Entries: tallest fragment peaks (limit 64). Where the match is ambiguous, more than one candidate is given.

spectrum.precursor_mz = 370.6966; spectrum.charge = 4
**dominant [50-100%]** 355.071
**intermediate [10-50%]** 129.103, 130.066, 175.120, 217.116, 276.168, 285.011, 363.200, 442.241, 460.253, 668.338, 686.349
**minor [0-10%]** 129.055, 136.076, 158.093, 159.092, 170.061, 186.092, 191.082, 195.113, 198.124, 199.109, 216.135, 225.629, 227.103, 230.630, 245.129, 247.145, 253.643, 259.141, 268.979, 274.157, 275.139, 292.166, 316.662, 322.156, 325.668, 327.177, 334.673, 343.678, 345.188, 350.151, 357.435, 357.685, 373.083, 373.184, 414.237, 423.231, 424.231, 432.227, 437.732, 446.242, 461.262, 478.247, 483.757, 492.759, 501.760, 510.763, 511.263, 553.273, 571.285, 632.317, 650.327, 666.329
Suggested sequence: KYWTSKPEPSTR (prob. 99%)
PTMs: none; Precursor error: +3.7 ppm; Matched intensity: 37%; Precursor neutral mass: 1478.757 Da
Fragment ions: 175.12: y_1; 276.17: y_2; 363.20: y_3; 460.25: y_4; 230.63: y_4²⁺; 686.35: y_6; 343.68: y_6²⁺; 292.17: b_2; 478.25: b_3; 666.33: b_5; 446.24: b_7²⁺; 510.76: b_8²⁺; 158.09: y_1-NH3; 259.14: y_2-NH3; 345.19: y_3-H2O; 442.24: y_4-H2O; 571.29: y_5-H2O; 668.34: y_6-H2O; 334.67: y_6-H2O²⁺; 492.76: y_9-H2O²⁺; 274.16: b_2-H2O; 275.14: b_2-NH3; 437.73: b_7-NH3²⁺; 414.24: internal TSKP; 136.08: immonium Y; 159.09: immonium W; 511.26: b_8²⁺ iso1

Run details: The sample originates from Homo sapiens. Digestion of the proteins employed trypsin. Fragmentation by HCD.